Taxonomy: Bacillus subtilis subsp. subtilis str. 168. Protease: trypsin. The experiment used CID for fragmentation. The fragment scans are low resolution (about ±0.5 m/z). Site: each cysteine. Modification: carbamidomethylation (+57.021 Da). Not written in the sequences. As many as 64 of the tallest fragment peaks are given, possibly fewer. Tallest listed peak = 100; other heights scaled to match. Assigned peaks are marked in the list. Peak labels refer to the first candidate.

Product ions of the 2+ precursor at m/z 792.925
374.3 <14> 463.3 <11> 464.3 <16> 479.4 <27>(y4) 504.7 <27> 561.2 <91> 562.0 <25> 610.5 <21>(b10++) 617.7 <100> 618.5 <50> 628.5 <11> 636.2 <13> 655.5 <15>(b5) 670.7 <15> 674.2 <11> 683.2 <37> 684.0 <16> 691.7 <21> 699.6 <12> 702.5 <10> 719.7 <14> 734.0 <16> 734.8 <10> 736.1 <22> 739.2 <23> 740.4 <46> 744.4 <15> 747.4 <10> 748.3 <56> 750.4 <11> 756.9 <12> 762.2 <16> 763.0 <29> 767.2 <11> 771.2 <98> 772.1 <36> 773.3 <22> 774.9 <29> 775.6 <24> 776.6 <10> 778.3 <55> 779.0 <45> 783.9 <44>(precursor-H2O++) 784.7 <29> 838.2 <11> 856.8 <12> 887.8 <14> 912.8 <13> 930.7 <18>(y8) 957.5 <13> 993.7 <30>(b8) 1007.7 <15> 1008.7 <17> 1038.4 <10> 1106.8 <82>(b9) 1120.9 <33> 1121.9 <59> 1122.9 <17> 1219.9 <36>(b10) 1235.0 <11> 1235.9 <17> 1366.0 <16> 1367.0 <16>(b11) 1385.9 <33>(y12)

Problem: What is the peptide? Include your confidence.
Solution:
1) [Carbamyl]-RLLNDPQLILM[Oxidation]EA | fairly confident, 85%